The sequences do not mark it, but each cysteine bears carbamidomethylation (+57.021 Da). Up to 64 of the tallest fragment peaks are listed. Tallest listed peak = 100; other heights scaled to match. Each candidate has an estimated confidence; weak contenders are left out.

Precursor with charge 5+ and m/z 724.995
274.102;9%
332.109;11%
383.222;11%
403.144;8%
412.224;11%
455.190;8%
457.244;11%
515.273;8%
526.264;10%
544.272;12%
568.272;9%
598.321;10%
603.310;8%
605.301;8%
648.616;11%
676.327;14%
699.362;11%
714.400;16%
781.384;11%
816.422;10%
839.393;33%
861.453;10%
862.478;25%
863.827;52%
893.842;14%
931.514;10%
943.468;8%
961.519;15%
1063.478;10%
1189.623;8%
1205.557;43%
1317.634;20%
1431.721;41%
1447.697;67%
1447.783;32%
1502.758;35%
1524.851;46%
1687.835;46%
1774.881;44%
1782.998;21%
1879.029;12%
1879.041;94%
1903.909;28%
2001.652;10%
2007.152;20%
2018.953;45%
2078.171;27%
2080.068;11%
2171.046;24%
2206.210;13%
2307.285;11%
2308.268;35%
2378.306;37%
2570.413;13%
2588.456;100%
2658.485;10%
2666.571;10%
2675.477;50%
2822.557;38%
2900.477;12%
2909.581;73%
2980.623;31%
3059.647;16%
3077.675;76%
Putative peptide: SQTLNPASFSPLATQAKPEKPSTLQRPQETVIR
Posterior probability: 90%
Alternatives: none
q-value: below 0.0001
From protein: Afadin (Afdn, Q9QZQ1)
Location: 1445-1477
Taxon: Mus musculus
Observed mass: 3619.939 Da
Assigned peaks: y23+ at 2588.456, y16+ at 1879.041, y28+ at 3077.675, y26+ at 2909.581, y24+ at 2675.477, y13+ at 1524.851, y25+ at 2822.557, y21+ at 2378.306, y27+ at 2980.623, y18+ at 2078.171, y17+ at 2007.152, y28-H2O+ at 3059.647, y12++ at 714.400, b5+ at 544.272, b8-H2O+ at 781.384, y20+ at 2307.285, b20-NH3+ at 2080.068, b4-H2O+ at 412.224, int QTLN at 457.244, y16-NH3++ at 931.514, b5-H2O+ at 526.264

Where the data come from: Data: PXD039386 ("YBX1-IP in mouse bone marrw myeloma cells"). In terms of species, the sample is from Mus musculus. Experimental condition: material: bone marrow myeloma cells; treatment: immunoprecipitation with anti-YBX1 antibody; extract: YBX1 immunoprecipitate, in-gel trypsin digest. Proteins were subjected to digestion with trypsin. Acquisition: CID on Q Exactive HF.